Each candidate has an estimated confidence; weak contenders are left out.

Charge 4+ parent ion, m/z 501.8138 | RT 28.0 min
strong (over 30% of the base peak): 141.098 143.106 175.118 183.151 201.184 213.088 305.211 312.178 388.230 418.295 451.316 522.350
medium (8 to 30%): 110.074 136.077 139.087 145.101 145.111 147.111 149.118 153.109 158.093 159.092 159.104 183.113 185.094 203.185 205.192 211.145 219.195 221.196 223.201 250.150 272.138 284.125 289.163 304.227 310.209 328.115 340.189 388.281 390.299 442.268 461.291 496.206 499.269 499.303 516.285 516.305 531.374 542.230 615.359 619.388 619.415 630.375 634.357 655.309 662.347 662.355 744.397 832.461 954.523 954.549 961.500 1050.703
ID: [iTRAQ8plex]-ILSK[iTRAQ8plex]PIEVQVGGR (99%)
PTMs: an iTRAQ 8-plex tag on the N-terminus and an iTRAQ 8-plex tag on K4
Molecular formula: C76[13C]14H158N24[15N]2O24
Monoisotopic mass: 2003.2353 Da
Error: -4.6 ppm
Matched intensity: 31%
Bond coverage: 9 of 12
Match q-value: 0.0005
Species: Felis catus
Observed mass: 2003.226 Da
Peak annotations:
m/z 158.093: y1-NH3
m/z 175.118: y1
m/z 272.138: y3-NH3
m/z 289.163: y3
m/z 305.211: whole tag
m/z 388.230: y4
m/z 390.299: a1
m/z 418.295: b1
m/z 499.269: y5-NH3
m/z 516.285: y5
m/z 531.374: b2
m/z 615.359: y6
m/z 744.397: y7
m/z 954.549: y9
m/z 1050.703: b4

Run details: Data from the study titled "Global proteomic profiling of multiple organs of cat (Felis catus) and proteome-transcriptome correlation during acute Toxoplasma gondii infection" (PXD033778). The sample material stems from Felis catus. Protease used: trypsin. For these measurements the instrument was TripleTOF 5600.